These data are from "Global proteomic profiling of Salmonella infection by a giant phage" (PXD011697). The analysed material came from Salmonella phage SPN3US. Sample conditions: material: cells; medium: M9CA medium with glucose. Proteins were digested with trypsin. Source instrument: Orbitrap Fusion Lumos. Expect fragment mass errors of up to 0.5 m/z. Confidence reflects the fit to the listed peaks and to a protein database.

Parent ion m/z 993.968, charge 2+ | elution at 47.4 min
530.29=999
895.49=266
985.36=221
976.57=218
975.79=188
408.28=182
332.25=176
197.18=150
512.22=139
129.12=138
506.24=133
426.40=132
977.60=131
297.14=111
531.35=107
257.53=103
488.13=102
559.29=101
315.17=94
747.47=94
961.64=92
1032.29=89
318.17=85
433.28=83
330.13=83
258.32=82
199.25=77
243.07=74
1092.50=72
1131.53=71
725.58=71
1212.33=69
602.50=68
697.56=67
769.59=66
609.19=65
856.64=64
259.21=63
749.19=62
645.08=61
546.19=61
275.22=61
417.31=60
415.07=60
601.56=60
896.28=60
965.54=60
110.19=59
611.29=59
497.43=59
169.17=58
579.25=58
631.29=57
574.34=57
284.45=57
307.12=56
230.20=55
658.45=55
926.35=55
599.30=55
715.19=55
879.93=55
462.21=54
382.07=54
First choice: (+26)-LGTQANNMHVYSDPTGQK
Reliability: 90%
Calculated monoisotopic mass: 1985.9265 Da | Bonds covered: 9 of 17 | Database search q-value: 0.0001
Explained peaks: 530.29 -> y5; 895.49 -> y8; 976.57 -> b9-17 or y9-18; 408.28 -> b4-18; 332.25 -> y3; 197.18 -> b2; 129.12 -> y1-18; 426.40 -> b4; 531.35 -> y5 13C; 315.17 -> y3-17; 433.28 -> y4; 1092.50 -> b10; 1131.53 -> y10; 275.22 -> y2; 965.54 -> a9; 110.19 -> immonium H; 611.29 -> b6; 169.17 -> a2